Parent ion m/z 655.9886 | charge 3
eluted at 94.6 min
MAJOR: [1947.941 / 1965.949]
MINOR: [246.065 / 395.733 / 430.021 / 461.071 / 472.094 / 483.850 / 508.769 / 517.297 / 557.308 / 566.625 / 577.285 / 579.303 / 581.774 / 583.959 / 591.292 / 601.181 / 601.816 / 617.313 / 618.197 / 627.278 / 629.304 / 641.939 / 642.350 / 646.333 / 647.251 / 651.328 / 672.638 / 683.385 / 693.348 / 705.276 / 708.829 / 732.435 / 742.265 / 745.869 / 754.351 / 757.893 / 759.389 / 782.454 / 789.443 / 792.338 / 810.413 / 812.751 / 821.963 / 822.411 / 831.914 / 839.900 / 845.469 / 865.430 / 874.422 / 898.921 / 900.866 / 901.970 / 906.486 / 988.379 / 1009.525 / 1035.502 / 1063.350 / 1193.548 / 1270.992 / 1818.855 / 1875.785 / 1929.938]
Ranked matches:
- FASFIDKVQFLEQQNK and an aluminium ion in place of three protons (+23.958 Da), position not fixed by the fragments [30%]
Peak assignments:
874.422 y14²⁺
906.486 y7
759.389 y6
705.276 b6
865.430 y14-H2O²⁺
508.769 y8-H2O²⁺
822.411 y13-NH3²⁺

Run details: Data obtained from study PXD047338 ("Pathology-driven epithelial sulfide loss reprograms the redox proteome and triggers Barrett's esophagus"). Species of origin: Homo sapiens. Cleaved with trypsin. The spectra were recorded on timsTOF Pro 2.